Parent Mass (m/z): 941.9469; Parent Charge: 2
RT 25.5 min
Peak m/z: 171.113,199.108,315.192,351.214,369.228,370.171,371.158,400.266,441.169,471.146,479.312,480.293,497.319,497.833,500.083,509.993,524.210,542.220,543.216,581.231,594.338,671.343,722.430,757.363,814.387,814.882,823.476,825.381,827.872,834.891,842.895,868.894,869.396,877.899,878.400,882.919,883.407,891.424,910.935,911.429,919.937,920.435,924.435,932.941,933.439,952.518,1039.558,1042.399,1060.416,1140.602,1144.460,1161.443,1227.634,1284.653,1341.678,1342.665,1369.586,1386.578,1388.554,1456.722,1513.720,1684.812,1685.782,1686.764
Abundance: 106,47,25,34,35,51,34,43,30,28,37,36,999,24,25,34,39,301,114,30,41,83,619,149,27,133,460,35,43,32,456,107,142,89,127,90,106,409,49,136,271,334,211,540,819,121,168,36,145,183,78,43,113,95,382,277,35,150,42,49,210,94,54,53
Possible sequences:
1. TPGNGDGGSTSETPQPPRK	confident, 99%
PTMs: none | Theoretical neutral mass: 1881.8817 Da | Error: -1.3 ppm | Matched intensity: 73% | Protein match: Mortality factor 4-like protein 1 (MORF4L1, Q9UBU8) | Taxon: Homo sapiens | Order not shown by the fragments: G5-D6, P14-Q15, P17-R18
Peaks accounted for: 400.266 y3+; 497.319 y4+; 722.430 y6+; 823.476 y7+; 952.518 y8+; 1039.558 y9+; 1140.602 y10+; 1227.634 y11+; 1284.653 y12+; 1341.678 y13+; 671.343 y13++; 1513.720 y15+; 757.363 y15++; 814.387 y16++; 842.895 y17++; 891.424 y18++; 199.108 b2+; 370.171 b4+; 542.220 b6+; 1060.416 b12+; 1386.578 b15+; 868.894 b18++; 479.312 y4-H2O+; 480.293 y4-NH3+; 882.919 y18-NH3++; 524.210 b6-H2O+; 581.231 b7-H2O+; 1042.399 b12-H2O+; 171.113 a2+; 932.941 prec-H2O++; 933.439 prec-NH3++; 351.214 int PPR; 869.396 b18++ isotope

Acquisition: The sample was taken from Homo sapiens. The enzyme used for digestion was trypsin. Fragmentation technique: HCD.